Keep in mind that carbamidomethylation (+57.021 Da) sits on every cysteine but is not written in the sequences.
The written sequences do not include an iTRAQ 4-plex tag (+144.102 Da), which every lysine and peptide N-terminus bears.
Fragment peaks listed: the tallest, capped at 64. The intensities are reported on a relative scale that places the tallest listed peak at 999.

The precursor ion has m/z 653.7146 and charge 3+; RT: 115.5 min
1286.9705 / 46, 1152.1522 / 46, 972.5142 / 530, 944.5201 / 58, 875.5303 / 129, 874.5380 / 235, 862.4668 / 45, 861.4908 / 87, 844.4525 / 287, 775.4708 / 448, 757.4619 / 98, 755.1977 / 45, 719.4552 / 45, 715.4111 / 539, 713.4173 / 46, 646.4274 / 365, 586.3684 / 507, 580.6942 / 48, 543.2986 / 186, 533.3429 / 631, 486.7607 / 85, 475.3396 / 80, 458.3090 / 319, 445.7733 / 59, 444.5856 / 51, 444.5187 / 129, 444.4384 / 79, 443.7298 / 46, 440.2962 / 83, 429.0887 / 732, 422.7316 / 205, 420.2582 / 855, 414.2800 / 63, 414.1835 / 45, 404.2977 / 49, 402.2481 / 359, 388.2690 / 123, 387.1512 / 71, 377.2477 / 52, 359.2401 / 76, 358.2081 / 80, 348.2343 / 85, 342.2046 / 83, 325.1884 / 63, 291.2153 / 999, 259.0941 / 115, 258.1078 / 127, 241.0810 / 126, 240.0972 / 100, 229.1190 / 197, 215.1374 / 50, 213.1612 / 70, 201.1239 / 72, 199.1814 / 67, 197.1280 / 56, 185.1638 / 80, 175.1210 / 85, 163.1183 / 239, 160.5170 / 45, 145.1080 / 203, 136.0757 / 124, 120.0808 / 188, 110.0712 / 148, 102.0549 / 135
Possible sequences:
1) LTVQEEQIVELIEK - 99%
Mods: only the fixed ones
Share of listed intensity explained: 67%
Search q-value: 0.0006
Peak annotations:
291.2153,y1
420.2582,y2
533.3429,y3
646.4274,y4
775.4708,y5
874.5380,y6
359.2401,b2
458.3090,b3
586.3684,b4
715.4111,b5
844.4525,b6
972.5142,b7
402.2481,y2-H2O
757.4619,y5-H2O
440.2962,b3-H2O
944.5201,a7
185.1638,int(IV-CO)
201.1239,int(TV)
213.1612,int(IV)
229.1190,int(VE)
240.0972,int(QE-H2O)
241.0810,int(EE-H2O)
258.1078,int(QE)
259.0941,int(EE)
342.2046,int(IVE)
387.1512,int(QEE)
102.0549,Imm-E
145.1080,cleaved tag

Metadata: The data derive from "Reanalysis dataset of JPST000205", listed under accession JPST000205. The sample comes from Homo sapiens. The sample: strain: HCT116; material: cells; health: colorectal cancer; itraq mix: metastatic clone (116, 117) vs non-metastatic parent clone (114, 115). Proteins were digested with trypsin. The peptides were measured on LTQ Orbitrap Velos.